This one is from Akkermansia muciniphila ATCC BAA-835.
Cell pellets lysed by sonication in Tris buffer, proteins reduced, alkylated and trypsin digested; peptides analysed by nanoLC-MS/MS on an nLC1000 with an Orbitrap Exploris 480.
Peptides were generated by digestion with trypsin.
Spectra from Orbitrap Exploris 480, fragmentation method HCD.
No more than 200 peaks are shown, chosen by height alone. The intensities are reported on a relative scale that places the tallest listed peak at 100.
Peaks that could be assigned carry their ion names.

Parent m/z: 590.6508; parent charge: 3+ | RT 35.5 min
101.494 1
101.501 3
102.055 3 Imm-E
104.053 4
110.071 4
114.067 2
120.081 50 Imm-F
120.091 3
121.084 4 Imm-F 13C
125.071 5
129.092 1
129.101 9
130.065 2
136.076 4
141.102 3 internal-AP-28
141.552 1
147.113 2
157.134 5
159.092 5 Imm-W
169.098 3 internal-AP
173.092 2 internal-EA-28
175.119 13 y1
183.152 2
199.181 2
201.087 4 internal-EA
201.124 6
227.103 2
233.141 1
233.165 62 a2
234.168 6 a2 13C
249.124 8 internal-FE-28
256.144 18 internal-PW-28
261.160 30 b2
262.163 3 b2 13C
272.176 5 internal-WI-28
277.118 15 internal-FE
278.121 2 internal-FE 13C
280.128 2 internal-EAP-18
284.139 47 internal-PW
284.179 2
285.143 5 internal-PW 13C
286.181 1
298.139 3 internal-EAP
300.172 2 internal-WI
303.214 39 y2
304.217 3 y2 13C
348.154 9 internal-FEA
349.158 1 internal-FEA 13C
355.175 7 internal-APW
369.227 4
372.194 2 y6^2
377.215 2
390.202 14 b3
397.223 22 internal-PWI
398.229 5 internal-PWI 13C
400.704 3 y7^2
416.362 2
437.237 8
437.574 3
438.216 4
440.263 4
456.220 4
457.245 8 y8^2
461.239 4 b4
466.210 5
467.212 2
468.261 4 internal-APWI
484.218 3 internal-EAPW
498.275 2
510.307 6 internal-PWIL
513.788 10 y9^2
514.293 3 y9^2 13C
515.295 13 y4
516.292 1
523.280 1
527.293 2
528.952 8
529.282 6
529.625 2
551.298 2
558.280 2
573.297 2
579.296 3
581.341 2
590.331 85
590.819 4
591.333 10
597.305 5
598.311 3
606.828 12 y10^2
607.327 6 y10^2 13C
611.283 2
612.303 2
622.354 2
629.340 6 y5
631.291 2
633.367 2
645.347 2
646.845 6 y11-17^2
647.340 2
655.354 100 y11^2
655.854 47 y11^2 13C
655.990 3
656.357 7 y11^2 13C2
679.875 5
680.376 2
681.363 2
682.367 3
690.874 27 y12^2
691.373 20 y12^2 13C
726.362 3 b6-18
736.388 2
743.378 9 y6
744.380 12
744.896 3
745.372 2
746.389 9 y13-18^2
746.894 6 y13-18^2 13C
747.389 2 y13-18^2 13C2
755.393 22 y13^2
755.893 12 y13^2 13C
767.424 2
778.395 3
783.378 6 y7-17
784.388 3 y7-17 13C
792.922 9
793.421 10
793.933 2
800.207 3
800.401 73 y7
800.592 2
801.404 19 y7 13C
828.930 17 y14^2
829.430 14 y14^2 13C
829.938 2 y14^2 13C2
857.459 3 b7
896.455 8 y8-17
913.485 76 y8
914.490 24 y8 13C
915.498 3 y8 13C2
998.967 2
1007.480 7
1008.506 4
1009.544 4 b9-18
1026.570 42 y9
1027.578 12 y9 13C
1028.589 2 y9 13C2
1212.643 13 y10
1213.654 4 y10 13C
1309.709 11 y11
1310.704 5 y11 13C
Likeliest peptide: IFEAPWILGNNPDKR (0.99)
Modified residues: none | Error: +2.5 ppm | Intensity explained: 77% | Bond coverage: 13 of 14 | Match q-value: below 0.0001 | Protein's organism: Akkermansia muciniphila | Order not shown by the fragments: P12-D13